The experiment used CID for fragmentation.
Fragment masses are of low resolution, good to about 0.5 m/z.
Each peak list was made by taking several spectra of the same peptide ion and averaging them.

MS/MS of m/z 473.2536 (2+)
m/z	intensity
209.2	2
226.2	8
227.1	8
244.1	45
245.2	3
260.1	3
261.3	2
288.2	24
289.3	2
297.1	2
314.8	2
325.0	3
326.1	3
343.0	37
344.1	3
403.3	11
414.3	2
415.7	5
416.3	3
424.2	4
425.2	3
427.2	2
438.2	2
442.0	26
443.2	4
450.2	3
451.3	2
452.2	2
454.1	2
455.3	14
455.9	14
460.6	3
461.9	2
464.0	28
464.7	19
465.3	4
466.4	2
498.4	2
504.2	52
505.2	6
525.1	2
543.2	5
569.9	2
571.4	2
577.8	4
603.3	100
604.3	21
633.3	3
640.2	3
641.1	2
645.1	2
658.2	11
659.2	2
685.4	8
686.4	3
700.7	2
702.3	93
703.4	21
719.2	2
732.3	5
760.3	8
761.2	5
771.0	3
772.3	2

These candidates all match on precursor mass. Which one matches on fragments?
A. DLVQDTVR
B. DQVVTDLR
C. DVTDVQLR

(B)

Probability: 99%
Assigned peaks: y2 at 288.2, y3 at 403.3, y4 at 504.2, y5 at 603.3, y6 at 702.3, b2 at 244.1, b3 at 343.0, b4 at 442.0, b5 at 543.2, b6 at 658.2, y6-NH3 at 685.4, b2-H2O at 226.2, b3-H2O at 325.0, b4-H2O at 424.2, b5-H2O at 525.1, b6-H2O at 640.2, precursor-H2O^2+ at 464.0, y4 M+1 at 505.2, y5 M+1 at 604.3, b6 M+1 at 659.2, y6-NH3 M+1 at 686.4, y6 M+1 at 703.4